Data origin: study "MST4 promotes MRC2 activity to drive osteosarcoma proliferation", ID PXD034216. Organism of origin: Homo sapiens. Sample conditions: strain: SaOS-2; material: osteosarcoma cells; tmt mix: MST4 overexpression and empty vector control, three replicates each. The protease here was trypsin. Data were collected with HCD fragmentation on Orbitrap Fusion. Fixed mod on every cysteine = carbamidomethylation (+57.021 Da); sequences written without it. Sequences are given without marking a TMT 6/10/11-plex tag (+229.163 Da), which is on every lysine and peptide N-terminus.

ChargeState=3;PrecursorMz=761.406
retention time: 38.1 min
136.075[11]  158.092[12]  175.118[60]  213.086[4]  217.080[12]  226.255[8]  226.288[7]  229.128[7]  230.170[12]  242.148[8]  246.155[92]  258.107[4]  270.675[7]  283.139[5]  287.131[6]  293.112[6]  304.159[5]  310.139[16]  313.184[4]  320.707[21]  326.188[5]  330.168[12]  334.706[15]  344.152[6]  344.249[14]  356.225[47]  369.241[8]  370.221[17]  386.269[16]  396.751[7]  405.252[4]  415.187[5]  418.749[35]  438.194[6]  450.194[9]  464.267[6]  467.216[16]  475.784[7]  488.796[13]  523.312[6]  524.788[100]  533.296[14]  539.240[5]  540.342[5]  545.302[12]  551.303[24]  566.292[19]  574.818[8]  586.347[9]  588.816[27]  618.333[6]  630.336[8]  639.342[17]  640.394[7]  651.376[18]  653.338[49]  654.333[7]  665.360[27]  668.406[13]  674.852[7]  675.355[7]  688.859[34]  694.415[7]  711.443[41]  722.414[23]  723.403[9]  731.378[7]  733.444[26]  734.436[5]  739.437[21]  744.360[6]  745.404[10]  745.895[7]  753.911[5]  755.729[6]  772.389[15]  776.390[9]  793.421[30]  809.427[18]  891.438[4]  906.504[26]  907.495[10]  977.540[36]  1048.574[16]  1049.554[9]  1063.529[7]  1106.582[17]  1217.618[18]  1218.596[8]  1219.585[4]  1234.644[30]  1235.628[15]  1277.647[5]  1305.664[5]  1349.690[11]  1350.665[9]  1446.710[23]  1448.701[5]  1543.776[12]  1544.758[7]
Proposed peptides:
1. RPGQAPPDQEALQVVYER	almost certain, 99%
PTMs: only the fixed ones
Elemental formula: C97[13C]4H161N28[15N]O31
Backbone bonds with an ion: 15 of 17
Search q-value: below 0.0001
Source protein: ADP-ribosylation factor-binding protein GGA2 (GGA2, Q9UJY4)
Annotated peaks:
175.118 → y1
304.159 → y2
467.216 → y3
566.292 → y4
665.360 → y5
793.421 → y6
906.504 → y7
977.540 → y8
1106.582 → y9
1234.644 → y10
1446.710 → y12
1543.776 → y13
772.389 → y13^2
386.269 → b1
540.342 → b3
270.675 → b3^2
668.406 → b4
334.706 → b4^2
739.437 → b5
370.221 → b5^2
418.749 → b6^2
1048.574 → b8
524.788 → b8^2
588.816 → b9^2
1305.664 → b10
653.338 → b10^2
688.859 → b11^2
745.404 → b12^2
809.427 → b13^2
158.092 → y1-NH3
287.131 → y2-NH3
450.194 → y3-NH3
776.390 → y6-NH3
1217.618 → y10-NH3
891.438 → y16-H2O^2
523.312 → b3-NH3
651.376 → b4-NH3
326.188 → b4-NH3^2
722.414 → b5-NH3
711.443 → a5
755.729 → prec-NH3^3
213.086 → int PD
242.148 → int LQ
258.107 → int QE
283.139 → int PGQ
293.112 → int YE
310.139 → int PPD
313.184 → int ALQ
438.194 → int PPDQ
136.075 → imm. Y
230.170 → tag ion